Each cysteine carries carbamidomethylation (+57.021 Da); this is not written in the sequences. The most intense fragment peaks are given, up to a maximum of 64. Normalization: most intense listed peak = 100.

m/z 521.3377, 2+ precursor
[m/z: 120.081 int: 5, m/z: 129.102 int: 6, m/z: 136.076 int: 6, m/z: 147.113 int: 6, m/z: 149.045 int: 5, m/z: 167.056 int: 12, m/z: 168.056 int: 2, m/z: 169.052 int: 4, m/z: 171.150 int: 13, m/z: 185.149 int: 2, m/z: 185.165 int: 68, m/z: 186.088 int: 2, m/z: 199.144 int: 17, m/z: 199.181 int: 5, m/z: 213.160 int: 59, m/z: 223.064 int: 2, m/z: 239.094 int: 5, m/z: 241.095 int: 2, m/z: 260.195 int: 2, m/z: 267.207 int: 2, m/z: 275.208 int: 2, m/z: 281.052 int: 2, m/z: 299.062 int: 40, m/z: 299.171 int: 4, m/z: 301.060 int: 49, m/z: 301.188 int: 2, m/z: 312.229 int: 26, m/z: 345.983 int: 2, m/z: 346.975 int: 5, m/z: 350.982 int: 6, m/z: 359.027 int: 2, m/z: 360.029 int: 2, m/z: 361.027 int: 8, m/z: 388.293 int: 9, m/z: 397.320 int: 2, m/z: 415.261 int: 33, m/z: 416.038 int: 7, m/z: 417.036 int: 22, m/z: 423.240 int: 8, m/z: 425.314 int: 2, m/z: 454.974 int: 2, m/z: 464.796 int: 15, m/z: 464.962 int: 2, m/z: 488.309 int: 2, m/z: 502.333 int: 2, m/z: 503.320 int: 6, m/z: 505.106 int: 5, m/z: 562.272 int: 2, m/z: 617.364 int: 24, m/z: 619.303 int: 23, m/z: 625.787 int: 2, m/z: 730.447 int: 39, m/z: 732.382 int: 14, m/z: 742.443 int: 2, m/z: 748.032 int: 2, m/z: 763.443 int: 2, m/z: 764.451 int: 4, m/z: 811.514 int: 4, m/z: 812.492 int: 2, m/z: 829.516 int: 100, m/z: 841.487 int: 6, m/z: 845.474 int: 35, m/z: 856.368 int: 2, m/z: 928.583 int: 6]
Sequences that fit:
1. LVVLNN(+0.98)LKK (moderate, 80%)
2. LVVLN(+0.98)NLKK (very low, 20%)
Positional isomers that this scan does not fully resolve.
From protein: Volume-regulated anion channel subunit LRRC8B (LRRC8B, Q6P9F7)
Observed mass: 1040.661 Da
Peak labels (best match): y1 +K 147.11, y2 +K 275.21, y3 +L 388.29, y4 +N(+0.98) 503.32, y5 +N 617.36, y6 +L 730.45, y7 +V 829.52, y7 2+ 415.26, y8 +V 928.58, y8 2+ 464.80, b2 +LV 213.16, b3 +V 312.23, b4 +L 425.31, y1-H2O 129.10, y7-NH3 812.49, a2 185.17, a4 397.32, internal VV-CO 171.15, internal VV 199.14

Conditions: Biological source: Homo sapiens. enzyme=trypsin. Tandem mass spectra were obtained by HCD.